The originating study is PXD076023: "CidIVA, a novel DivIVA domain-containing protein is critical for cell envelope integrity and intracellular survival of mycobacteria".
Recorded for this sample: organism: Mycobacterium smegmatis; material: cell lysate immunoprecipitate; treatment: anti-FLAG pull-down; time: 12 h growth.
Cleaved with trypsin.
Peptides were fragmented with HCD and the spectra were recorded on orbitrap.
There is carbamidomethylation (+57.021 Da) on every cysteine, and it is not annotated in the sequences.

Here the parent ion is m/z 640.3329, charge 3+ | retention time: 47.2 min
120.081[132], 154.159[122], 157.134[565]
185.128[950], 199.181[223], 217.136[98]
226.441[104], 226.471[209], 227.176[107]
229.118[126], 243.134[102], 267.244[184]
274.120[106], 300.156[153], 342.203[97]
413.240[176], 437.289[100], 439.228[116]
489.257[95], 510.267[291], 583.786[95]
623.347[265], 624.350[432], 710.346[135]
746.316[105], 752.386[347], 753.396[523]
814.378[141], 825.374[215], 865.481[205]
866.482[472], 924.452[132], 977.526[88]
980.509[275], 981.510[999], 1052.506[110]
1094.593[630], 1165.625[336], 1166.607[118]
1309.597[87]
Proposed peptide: AILAAAVEGAQVDFDTATR (confidence 90%)
Molecular formula: C83H135N23O29; Monoisotopic mass: 1917.9796 Da; Error: -1.4 ppm; Bonds covered: 6 of 18; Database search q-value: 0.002; Order not shown by the fragments: A1-I2, L3-V7, E8-A10, F14-R19
Fragment annotation:
| m/z | ion |
|---|---|
| 185.128 | b2 |
| 157.134 | a2 |
| 825.374 | y7 |
| 300.156 | AVE internal |
| 710.346 | y6 |
| 120.081 | immonium F |
| 924.452 | y8 |
| 1052.506 | y9 |
| 1309.597 | y12 |
Likely also present: LALDIEIATYR, charge 2, m/z 639.36; its peaks: b4 413.240, y3 439.228, y4 510.267, y5 623.347, y7 865.481, y8 980.509